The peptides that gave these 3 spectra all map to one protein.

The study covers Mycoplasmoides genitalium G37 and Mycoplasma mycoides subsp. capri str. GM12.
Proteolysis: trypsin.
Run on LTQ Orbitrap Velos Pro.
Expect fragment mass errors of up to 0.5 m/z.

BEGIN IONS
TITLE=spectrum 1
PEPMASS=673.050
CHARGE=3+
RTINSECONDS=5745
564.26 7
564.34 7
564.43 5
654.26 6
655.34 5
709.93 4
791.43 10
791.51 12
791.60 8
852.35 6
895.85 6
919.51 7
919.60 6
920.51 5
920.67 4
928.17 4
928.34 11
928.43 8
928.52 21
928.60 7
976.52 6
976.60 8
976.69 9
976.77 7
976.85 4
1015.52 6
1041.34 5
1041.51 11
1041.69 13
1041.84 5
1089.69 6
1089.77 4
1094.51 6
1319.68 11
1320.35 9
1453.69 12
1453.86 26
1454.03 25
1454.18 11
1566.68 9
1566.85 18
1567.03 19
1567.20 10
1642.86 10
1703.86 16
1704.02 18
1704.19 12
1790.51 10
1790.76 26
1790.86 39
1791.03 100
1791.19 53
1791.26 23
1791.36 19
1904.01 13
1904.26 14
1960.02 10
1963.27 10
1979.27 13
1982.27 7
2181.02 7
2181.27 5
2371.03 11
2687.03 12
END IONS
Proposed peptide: IISHILGLEIHDLSTIDK [very strong, 99%]
What each peak is: 564.34 b5 | 791.51 y7 | 852.35 y15^2 | 928.52 y8 | 976.69 b9 | 1041.69 y9 | 1089.69 b10 | 1453.86 y13 | 1567.03 y14 | 1642.86 b15 | 1704.02 y15 | 1791.03 y16 | 1904.26 y17

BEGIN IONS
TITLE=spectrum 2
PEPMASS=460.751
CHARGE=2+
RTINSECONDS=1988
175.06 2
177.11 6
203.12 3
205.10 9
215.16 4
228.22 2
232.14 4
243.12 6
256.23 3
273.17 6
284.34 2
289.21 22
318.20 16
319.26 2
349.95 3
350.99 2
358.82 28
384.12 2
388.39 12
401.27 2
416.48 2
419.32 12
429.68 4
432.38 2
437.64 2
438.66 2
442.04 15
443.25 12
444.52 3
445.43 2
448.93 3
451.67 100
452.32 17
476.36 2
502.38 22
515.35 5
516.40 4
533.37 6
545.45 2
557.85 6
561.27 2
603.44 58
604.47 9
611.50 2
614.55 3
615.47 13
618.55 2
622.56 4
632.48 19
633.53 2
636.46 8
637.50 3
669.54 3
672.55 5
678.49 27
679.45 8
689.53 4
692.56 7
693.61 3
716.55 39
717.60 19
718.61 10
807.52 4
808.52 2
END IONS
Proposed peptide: GFLTNVGGR [very strong, 99%]
What each peak is: 177.11 a2 | 205.10 b2 | 215.16 y2-17 | 232.14 y2 | 289.21 y3 | 318.20 b3 | 358.82 y7^2 | 388.39 y4 | 401.27 b4-18 | 419.32 b4 | 432.38 y8^2 | 451.67 parent-18^2 | 502.38 y5 | 515.35 b5-18 | 533.37 b5 | 603.44 y6 | 604.47 y6 isotope | 615.47 b6-17 | 632.48 b6 | 633.53 b6 isotope | 689.53 b7 | 716.55 y7 | 717.60 y7 isotope

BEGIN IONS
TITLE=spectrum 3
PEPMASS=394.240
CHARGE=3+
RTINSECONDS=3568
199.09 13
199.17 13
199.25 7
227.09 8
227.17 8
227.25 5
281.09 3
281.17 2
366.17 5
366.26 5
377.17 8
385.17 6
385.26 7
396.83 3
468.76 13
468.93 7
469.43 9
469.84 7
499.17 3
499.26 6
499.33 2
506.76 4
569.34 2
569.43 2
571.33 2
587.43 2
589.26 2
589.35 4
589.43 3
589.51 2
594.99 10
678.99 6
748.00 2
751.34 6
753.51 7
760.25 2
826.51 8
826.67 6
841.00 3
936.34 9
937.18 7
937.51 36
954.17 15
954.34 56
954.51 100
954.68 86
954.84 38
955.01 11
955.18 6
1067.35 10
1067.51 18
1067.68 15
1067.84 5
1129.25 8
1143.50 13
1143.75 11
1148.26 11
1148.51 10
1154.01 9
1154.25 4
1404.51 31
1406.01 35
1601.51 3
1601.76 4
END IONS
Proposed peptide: LIQLTISGAHK [strong, 95%]
What each peak is: 199.17 a2 | 227.17 b2 | 385.26 b7^2 | 468.76 y9-18^2 | 499.26 y5 | 569.34 b5 | 826.51 y8 or b8 | 937.51 y9-17 | 954.51 y9 | 1067.51 y10

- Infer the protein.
  Phosphoenolpyruvate-protein phosphotransferase (ptsI, A0AAE2EHF9, Mycoplasma mycoides).

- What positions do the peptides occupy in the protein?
  IISHILGLEIHDLSTIDK (138-155), GFLTNVGGR (179-187), LIQLTISGAHK (484-494).

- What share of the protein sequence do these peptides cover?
  They account for 38 of the protein's 573 residues (7%).